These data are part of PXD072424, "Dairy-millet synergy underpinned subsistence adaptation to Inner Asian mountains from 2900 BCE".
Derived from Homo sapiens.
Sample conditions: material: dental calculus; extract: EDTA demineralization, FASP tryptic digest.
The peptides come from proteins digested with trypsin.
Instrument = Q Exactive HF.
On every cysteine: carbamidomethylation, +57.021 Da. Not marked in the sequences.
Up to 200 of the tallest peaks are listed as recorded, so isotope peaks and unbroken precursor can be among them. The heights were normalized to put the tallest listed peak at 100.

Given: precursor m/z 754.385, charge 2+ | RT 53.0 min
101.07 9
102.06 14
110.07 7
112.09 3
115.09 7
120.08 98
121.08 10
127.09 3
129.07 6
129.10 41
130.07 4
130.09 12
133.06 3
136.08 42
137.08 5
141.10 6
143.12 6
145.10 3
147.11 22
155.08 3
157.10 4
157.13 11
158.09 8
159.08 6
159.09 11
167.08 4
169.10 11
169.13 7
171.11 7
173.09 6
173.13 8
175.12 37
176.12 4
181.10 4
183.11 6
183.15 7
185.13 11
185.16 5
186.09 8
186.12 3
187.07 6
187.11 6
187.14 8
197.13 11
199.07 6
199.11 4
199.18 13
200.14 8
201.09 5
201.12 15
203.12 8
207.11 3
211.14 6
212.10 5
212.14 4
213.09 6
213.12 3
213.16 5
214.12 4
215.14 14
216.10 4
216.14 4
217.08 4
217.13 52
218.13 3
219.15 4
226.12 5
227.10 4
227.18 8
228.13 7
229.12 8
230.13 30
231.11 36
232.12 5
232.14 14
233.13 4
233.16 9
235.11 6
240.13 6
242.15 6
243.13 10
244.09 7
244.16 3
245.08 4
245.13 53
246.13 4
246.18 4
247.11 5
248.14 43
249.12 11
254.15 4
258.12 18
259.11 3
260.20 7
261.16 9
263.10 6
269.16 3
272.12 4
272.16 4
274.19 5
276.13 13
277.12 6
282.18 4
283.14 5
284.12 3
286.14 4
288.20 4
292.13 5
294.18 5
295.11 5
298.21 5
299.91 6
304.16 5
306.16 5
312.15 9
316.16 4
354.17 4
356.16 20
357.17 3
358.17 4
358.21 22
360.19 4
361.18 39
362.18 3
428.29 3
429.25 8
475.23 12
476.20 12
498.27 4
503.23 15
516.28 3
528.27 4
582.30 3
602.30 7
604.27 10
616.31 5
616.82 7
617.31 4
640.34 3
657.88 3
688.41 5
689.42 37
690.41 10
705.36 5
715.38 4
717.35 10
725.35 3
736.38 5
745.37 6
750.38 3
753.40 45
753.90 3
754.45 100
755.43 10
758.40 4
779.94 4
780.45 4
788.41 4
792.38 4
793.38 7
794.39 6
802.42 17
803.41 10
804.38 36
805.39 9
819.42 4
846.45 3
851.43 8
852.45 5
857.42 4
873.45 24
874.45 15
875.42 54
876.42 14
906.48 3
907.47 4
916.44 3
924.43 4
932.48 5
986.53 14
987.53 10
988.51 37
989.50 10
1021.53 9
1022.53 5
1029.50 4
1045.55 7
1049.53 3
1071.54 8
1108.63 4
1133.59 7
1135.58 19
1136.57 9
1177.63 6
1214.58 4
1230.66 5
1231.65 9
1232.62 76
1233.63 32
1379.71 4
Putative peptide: QFPFLASIQN(deam)Q(deam)GR
Chance of being right: 95%
Not ruled out: none
PTMs: deamidation on N10 and deamidation on Q11
Elemental formula: C68H102N18O21
Monoisotopic mass: 1506.7467 Da
Bond coverage: 11 of 12
Protein: Azurocidin (AZU1, P20160)
Protein positions: 37-49
Protein's organism: Homo sapiens
Order taken from the database: Q1-F2
Peak assignments:
| m/z | ion |
|---|---|
| 101.07 | a1 |
| 112.09 | immonium R-NH3 |
| 120.08 | immonium F |
| 121.08 | immonium F isotope |
| 158.09 | y1-NH3 |
| 175.12 | y1 |
| 176.12 | y1 isotope |
| 232.14 | y2 |
| 248.14 | a2 |
| 258.12 | b2-H2O |
| 259.11 | b2-NH3 |
| 276.13 | b2 |
| 356.16 | b3-NH3 |
| 358.21 | internal PFL |
| 361.18 | y3 |
| 429.25 | internal PFLA |
| 476.20 | y4 |
| 503.23 | b4-NH3 |
| 516.28 | internal PFLAS |
| 604.27 | y5 |
| 616.31 | b5-NH3 |
| 616.82 | y11 2+ |
| 717.35 | y6 |
| 745.37 | prec-H2O 2+ |
| 804.38 | y7 |
| 805.39 | y7 isotope |
| 875.42 | y8 |
| 876.42 | y8 isotope |
| 988.51 | y9 |
| 1135.58 | y10 |
| 1136.57 | y10 isotope |
| 1232.62 | y11 |
| 1233.63 | y11 isotope |